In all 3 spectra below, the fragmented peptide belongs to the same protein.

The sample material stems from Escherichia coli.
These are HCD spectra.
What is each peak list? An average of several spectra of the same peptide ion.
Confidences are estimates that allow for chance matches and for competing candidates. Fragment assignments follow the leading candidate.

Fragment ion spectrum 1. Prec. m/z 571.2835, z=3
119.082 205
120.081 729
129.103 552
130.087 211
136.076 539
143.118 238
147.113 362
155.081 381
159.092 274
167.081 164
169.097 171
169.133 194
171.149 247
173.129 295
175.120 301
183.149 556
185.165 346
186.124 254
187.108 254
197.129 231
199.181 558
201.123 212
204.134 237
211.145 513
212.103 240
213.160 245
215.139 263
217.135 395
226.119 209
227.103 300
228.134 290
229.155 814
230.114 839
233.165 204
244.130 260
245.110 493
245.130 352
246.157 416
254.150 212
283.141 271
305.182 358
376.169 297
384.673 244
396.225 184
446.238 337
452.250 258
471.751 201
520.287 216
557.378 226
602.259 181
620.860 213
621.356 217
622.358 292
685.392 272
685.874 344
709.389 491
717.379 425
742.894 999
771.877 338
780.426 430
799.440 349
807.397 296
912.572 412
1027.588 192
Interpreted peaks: 147.113 [y1+ +K], 204.134 [y2+ +G], 305.182 [y3+ +T], 452.250 [y4+ +F], 622.358 [y6+ +GI], 709.389 [y7+ +S], 780.426 [y8+ +A], 245.130 [b2+ +PF], 376.169 [b3+ +M], 602.259 [b5+ +PE], 129.103 [y1-H2O+], 130.087 [y1-NH3+], 186.124 [y2-H2O+], 187.108 [y2-NH3+], 217.135 [a2+], 120.081 [imm(F)]
ID: PFMPETTQASGIFTGK
Certainty: firm

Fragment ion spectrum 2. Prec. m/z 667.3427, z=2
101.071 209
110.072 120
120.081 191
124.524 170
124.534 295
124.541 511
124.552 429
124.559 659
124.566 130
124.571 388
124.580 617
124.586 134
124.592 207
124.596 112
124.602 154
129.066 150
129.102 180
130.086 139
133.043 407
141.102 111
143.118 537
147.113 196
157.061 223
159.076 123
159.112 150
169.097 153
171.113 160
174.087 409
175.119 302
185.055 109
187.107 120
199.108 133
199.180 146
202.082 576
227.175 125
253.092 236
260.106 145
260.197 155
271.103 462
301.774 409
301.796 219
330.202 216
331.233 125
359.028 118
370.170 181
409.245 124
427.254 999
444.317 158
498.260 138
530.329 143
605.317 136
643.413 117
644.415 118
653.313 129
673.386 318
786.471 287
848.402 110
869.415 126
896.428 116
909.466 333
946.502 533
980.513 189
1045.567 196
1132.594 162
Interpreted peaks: 147.113 [y1+ +K], 260.197 [y2+ +L], 331.233 [y3+ +A], 444.317 [y4+ +L], 673.386 [y6+ +ND], 786.471 [y7+ +I], 946.502 [y8+ +C[+57.0215]], 1045.567 [y9+ +V], 1132.594 [y10+ +S], 202.082 [b2+ +NS], 129.102 [y1-H2O+], 130.086 [y1-NH3+], 185.055 [b2-NH3+], 271.103 [b3-H2O+], 370.170 [b4-H2O+], 174.087 [a2+], 133.043 [imm(C(cam))]
ID: NSSVC[+57.0215]INDLALK
Certainty: firm

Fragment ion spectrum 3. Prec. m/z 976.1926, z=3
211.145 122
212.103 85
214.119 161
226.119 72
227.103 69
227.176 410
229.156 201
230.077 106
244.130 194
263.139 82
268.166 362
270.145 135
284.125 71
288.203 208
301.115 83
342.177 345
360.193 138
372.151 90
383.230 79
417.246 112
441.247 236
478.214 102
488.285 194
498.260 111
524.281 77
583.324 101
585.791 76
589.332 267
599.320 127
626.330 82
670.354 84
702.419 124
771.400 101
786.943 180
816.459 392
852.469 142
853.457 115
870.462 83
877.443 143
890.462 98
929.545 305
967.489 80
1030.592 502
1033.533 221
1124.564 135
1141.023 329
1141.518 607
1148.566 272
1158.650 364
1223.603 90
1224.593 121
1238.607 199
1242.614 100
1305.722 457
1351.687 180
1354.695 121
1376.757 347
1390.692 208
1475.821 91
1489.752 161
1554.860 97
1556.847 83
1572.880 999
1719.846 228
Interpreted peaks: 288.203 [y2+ +LR], 417.246 [y3+ +E], 488.285 [y4+ +A], 589.332 [y5+ +T], 702.419 [y6+ +L], 816.459 [y7+ +N], 929.545 [y8+ +L], 1030.592 [y9+ +T], 1158.650 [y10+ +Q], 1305.722 [y11+ +F], 1376.757 [y12+ +A], 1475.821 [y13+ +V], 1572.880 [y14+ +P], 786.943 [y14++], 214.119 [b2+ +NV], 342.177 [b3+ +Q], 441.247 [b4+ +V], 670.354 [b6+ +TQ], 771.400 [b7+ +T], 870.462 [b8+ +V], 1354.695 [b13+], 1554.860 [y14-H2O+], 524.281 [b5-H2O+], 967.489 [b9-NH3+], 1223.603 [b12-H2O+], 1224.593 [b12-NH3+], 211.145 [LP internal], 230.077 [ND internal], 268.166 [PVA internal], 301.115 [NDA internal], 372.151 [NDAA internal]
ID: NVQVTQTVNDAALPVAFQTLNLTAELR
Certainty: firm

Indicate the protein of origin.
Translocation and assembly module subunit TamB (tamB, P39321).

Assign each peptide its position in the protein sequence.
NSSVCINDLALK (88-99), PFMPETTQASGIFTGK (741-756), NVQVTQTVNDAALPVAFQTLNLTAELR (779-805).

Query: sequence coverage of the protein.
55 of 1259 residues covered (4%).